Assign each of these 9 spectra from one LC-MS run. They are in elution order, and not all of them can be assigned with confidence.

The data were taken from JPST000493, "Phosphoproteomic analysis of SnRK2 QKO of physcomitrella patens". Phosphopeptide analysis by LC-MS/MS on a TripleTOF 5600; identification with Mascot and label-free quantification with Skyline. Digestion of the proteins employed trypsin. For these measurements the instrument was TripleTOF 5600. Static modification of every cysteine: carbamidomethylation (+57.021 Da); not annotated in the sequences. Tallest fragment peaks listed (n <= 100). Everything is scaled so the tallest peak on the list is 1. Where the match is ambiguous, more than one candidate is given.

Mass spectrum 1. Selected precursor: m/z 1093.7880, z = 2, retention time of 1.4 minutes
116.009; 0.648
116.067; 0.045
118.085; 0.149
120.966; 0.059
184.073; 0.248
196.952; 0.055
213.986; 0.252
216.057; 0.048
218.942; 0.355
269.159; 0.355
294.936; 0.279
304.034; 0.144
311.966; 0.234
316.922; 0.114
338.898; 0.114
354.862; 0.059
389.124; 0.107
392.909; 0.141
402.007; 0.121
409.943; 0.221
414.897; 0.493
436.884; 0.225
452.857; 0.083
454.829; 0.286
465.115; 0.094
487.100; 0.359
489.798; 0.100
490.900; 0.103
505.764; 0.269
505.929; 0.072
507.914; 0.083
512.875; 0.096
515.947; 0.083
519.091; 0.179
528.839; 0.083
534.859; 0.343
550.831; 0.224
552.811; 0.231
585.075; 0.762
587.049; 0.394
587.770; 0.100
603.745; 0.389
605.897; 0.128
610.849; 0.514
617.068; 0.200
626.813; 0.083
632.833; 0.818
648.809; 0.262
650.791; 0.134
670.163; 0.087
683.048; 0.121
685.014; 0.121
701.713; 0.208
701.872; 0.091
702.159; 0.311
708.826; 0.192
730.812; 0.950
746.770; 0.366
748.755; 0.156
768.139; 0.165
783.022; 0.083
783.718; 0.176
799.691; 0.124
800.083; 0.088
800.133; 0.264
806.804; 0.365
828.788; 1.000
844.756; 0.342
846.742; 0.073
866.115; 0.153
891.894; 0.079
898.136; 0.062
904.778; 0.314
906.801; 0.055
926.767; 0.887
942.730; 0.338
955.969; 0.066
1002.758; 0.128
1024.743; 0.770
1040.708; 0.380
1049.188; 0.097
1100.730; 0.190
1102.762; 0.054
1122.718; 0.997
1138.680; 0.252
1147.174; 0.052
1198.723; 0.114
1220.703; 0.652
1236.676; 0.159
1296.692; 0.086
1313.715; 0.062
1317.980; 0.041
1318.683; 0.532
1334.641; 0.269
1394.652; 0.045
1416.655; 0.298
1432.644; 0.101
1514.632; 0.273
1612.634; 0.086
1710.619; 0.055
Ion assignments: none
Sequence: unidentified

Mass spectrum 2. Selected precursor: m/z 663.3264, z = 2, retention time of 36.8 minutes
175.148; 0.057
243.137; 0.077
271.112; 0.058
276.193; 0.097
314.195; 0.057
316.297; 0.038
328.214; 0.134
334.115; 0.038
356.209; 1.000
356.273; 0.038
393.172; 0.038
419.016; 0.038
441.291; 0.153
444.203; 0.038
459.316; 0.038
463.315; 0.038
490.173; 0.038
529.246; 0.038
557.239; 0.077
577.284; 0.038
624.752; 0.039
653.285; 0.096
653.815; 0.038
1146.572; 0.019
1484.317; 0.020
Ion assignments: none
Sequence: no peptide assigned

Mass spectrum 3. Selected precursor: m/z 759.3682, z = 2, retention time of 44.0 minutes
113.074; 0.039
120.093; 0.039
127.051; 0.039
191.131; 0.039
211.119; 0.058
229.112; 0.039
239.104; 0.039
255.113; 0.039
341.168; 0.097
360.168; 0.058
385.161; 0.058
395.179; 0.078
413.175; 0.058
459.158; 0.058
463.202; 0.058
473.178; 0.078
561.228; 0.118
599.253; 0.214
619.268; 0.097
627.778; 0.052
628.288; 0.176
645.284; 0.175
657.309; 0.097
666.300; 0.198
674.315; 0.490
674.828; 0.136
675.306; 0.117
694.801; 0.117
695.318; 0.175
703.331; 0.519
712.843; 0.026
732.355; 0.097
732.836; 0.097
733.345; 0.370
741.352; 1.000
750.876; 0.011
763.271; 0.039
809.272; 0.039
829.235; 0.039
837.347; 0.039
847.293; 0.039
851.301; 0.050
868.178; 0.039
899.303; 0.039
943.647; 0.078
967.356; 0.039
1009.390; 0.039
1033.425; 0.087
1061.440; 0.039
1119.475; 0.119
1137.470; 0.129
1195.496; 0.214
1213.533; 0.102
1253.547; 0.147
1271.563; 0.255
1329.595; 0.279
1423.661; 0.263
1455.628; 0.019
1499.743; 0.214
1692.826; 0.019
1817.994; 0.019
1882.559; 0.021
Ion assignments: none
Sequence: unidentified

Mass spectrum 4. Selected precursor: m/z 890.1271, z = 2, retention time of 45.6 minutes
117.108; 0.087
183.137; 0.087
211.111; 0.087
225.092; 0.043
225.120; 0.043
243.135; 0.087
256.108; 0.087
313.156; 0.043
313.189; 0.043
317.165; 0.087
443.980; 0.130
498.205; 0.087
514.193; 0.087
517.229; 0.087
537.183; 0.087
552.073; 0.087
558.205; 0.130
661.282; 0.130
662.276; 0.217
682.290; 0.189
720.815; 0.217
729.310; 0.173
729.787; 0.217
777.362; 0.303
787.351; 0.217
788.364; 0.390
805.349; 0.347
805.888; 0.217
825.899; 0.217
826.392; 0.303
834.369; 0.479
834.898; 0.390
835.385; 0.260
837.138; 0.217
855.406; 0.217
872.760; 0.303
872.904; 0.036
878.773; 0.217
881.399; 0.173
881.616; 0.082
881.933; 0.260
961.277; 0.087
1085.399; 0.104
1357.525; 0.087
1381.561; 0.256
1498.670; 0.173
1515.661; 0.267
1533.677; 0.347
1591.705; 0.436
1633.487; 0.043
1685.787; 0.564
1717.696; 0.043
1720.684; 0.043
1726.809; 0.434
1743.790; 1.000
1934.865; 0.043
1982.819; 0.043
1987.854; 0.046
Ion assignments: none
Sequence: none found

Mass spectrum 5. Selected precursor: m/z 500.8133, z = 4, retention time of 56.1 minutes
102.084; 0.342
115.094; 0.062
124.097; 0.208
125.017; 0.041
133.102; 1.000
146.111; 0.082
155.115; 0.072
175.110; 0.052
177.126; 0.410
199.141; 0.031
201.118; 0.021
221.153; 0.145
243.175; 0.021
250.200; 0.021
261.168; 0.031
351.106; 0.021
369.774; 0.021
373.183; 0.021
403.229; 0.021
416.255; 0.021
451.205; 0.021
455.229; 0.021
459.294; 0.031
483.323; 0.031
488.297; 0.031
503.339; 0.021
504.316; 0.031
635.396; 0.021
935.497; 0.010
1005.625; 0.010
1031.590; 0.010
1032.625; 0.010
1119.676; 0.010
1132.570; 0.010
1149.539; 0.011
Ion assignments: none
Sequence: no reliable match

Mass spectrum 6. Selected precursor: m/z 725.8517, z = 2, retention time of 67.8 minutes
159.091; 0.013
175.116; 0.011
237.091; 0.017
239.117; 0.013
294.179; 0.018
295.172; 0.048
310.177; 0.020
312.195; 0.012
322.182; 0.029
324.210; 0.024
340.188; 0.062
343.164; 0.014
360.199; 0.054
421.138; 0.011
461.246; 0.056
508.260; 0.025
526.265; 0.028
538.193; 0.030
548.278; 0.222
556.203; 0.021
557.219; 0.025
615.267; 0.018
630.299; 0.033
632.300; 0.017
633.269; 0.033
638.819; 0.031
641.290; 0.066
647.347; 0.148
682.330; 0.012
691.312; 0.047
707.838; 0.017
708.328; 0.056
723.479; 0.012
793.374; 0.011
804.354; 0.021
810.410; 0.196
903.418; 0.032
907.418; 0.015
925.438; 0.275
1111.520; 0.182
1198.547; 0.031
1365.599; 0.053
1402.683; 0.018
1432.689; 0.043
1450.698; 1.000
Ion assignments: none
Sequence: no confident match

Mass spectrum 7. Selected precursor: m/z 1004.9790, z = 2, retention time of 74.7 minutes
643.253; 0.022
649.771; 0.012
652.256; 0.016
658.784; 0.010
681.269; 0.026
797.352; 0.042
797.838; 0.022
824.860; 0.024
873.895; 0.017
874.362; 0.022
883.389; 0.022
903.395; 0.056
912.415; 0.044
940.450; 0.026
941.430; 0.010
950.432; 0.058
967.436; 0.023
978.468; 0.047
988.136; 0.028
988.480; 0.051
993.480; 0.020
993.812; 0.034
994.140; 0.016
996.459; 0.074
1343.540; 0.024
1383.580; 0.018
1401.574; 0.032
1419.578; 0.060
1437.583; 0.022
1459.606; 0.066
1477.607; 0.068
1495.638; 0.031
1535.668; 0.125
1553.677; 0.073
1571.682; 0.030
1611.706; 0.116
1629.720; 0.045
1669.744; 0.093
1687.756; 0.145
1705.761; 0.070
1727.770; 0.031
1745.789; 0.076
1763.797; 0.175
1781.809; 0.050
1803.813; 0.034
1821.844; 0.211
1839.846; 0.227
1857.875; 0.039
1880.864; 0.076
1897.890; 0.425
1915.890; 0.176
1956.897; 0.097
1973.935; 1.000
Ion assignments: none
Sequence: not identified

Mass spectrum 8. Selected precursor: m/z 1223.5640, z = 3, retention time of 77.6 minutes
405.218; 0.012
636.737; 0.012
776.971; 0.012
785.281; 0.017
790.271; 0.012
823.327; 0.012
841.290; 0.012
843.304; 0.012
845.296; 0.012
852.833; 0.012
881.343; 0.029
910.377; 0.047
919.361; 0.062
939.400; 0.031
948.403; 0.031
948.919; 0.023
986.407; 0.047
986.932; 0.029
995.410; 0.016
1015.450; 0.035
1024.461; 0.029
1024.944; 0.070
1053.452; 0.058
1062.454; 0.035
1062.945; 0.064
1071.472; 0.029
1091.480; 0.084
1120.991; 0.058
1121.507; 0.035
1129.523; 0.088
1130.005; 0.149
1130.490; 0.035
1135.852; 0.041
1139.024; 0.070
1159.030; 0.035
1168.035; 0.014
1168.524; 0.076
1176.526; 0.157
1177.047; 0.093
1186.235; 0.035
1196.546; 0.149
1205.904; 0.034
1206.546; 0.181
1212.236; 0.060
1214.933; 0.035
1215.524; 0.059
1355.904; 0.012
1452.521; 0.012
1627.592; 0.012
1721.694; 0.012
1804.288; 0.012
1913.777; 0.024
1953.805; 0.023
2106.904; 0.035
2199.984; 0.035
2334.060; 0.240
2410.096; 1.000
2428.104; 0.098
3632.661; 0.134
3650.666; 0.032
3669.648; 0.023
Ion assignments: none
Sequence: no reliable match

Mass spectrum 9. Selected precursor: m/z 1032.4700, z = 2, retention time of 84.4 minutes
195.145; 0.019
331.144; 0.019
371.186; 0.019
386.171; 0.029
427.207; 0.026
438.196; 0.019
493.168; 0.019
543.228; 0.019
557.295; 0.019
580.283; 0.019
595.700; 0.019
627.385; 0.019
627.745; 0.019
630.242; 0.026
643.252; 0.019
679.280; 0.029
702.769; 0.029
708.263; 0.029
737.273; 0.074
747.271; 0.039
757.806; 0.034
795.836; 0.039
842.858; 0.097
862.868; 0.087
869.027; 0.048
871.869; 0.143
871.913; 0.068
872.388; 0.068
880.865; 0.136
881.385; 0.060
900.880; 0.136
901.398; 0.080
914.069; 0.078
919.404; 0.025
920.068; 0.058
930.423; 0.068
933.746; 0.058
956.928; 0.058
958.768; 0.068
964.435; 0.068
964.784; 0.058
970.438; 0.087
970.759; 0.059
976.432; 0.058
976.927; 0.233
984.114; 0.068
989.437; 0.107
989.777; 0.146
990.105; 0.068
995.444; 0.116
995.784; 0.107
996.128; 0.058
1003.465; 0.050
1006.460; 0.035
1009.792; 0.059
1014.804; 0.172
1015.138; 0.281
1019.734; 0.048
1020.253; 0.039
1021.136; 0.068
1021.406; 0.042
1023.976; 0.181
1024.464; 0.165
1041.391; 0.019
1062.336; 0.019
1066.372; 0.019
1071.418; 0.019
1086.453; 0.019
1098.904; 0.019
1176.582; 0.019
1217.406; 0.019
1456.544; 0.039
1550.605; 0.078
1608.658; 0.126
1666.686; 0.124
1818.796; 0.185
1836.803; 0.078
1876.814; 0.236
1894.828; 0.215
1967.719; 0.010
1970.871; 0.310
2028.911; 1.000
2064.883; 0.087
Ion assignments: none
Sequence: no confident match